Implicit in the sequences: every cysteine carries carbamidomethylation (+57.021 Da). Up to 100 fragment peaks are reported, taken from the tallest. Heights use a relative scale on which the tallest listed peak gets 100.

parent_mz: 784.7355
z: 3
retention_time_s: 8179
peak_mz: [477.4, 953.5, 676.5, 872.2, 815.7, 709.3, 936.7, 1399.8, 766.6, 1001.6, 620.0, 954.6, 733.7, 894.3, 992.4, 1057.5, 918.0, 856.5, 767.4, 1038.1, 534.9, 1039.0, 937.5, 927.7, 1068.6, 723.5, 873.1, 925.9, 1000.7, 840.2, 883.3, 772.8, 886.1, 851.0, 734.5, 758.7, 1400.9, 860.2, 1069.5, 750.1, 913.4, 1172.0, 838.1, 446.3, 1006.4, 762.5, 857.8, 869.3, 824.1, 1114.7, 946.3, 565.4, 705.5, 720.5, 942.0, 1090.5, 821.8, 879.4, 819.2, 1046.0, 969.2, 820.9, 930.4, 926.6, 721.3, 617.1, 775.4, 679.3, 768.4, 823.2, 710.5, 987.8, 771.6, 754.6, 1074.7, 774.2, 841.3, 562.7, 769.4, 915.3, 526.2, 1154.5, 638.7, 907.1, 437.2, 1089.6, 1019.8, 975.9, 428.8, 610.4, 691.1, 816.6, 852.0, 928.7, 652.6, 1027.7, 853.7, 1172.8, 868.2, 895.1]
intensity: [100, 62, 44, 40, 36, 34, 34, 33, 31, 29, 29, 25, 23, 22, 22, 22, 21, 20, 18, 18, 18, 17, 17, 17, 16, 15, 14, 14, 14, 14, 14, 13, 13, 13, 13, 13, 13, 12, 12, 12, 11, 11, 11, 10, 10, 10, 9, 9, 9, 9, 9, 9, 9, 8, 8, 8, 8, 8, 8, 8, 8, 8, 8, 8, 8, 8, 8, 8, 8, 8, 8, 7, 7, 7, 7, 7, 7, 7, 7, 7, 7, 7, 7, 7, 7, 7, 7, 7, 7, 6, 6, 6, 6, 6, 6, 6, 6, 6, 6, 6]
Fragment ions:
m/z 437.2: y3 +FDR
m/z 565.4: y4 +K
m/z 709.3: y6 +GS
m/z 856.5: y7 +F
m/z 428.8: y7²⁺
m/z 953.5: y8 +P
m/z 477.4: y8²⁺
m/z 1068.6: y9 +D
m/z 534.9: y9²⁺
m/z 620.0: y11²⁺ +GI
m/z 676.5: y12²⁺ +L
m/z 815.7: y14²⁺ +YD
m/z 872.2: y15²⁺ +L
m/z 936.7: y16²⁺ +E
m/z 1000.7: y17²⁺ +Q
m/z 610.4: b5
m/z 723.5: b6 +L
m/z 1001.6: b8 +YD
m/z 1114.7: b9 +L
m/z 1399.8: b12 +GID
m/z 851.0: b15²⁺ +PFG
m/z 1089.6: b19²⁺
m/z 927.7: y16-H2O²⁺
m/z 705.5: b6-H2O
m/z 954.6: y8 M+1
m/z 1069.5: y9 M+1
m/z 1400.9: b12 M+1
Rank 1: (-17.03)-QKLQELYDLGIDPFGSKFDR
Confidence: 99%
Monoisotopic mass: 2351.1798 Da
Mass error: +2.1 ppm
Explained intensity: 46%
Cleavages seen: 14 of 19
Residues whose order the peaks leave open: Q1-L3, Y7-D8, G10-I11, F18-D19

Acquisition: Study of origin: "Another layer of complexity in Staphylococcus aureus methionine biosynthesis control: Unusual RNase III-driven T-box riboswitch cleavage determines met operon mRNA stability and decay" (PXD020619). Sample source (organism): Staphylococcus aureus subsp. aureus str. Newman. Proteins were cut into peptides with trypsin. Fragmented by CID. Fragment tolerance: 0.5 m/z.